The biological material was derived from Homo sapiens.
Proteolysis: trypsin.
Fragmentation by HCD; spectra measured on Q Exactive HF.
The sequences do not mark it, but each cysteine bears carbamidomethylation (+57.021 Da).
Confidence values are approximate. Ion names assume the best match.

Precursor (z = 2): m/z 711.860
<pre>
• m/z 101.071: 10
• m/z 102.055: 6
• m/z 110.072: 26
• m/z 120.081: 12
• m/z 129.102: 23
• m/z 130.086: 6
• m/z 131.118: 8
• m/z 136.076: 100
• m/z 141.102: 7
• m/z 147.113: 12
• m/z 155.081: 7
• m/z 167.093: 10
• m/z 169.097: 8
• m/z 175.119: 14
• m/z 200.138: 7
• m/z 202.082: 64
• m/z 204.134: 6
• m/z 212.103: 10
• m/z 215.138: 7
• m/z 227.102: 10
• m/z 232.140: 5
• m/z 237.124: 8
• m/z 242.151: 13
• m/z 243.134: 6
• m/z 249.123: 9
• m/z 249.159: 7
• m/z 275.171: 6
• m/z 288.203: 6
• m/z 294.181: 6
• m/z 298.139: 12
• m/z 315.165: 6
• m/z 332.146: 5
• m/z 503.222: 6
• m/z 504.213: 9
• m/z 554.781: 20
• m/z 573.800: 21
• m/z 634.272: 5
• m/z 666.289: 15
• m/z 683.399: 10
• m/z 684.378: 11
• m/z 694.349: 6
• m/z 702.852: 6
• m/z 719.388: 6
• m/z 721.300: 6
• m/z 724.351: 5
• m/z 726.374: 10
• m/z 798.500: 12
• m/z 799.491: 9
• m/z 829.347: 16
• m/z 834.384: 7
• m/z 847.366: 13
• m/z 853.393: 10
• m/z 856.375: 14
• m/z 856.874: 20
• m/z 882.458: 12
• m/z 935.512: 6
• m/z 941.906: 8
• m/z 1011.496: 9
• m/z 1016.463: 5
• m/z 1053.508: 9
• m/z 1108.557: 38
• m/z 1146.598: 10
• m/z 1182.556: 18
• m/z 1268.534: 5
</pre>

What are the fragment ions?
| m/z | ion |
|---|---|
| 147.113 | y1 +K |
| 204.134 | y2 +G |
| 275.171 | y3 +A |
| 719.388 | y7 |
| 882.458 | y8 +Y |
| 1011.496 | y9 +E |
| 1108.557 | y10 +P |
| 554.781 | y10++ |
| 202.082 | b2 +SN |
| 315.165 | b3 +L |
| 129.102 | y1-H2O |
| 130.086 | y1-NH3 |
| 298.139 | b3-NH3 |
| 702.852 | precursor-H2O++ |
| 242.151 | int IAG |
| 332.146 | int TTE |
| 721.300 | int PEYTTE |
| 102.055 | imm. E |
| 136.076 | imm. Y |

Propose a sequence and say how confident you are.
SNLPEYTTEIAGK (firm)